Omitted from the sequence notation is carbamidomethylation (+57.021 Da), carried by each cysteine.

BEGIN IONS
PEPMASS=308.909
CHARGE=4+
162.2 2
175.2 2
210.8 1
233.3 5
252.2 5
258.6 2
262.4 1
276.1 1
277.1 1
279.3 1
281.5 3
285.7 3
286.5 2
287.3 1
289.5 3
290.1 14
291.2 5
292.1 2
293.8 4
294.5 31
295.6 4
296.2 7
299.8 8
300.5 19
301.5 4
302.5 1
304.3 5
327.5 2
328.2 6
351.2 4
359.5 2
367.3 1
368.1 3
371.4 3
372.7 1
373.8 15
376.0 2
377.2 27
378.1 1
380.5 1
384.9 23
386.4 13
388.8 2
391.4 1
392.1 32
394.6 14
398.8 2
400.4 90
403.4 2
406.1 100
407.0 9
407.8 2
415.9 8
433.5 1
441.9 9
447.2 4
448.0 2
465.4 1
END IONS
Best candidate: NHVNDHIVER
Confidence: 0.99
Mods: none
Molecular formula: C51H81N19O17
Calculated mass: 1231.6058 Da
Intensity explained: 16%
Bond coverage: 7 of 9
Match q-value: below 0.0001
Peak assignments: y1 = 175.2, b2 = 252.2, y2 = 304.3, b3 = 351.2, y9^3 = 373.8, y6^2 = 384.9, y3-NH3 = 386.4, b7^2 = 415.9, y7^2 = 441.9

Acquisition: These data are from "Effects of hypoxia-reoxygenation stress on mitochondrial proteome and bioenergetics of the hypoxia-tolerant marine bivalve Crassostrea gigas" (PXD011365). The sample comes from Magallana gigas. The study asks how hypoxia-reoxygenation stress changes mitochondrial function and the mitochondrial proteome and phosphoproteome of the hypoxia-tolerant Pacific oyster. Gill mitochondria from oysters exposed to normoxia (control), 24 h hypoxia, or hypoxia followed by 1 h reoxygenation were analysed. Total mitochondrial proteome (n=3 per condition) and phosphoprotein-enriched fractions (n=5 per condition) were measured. Recorded for this sample: material: gill mitochondria; extract: phosphoprotein-enriched mitochondrial proteins. The proteins had been digested by trypsin. Low-resolution MS/MS; allow 0.5 m/z on fragment masses.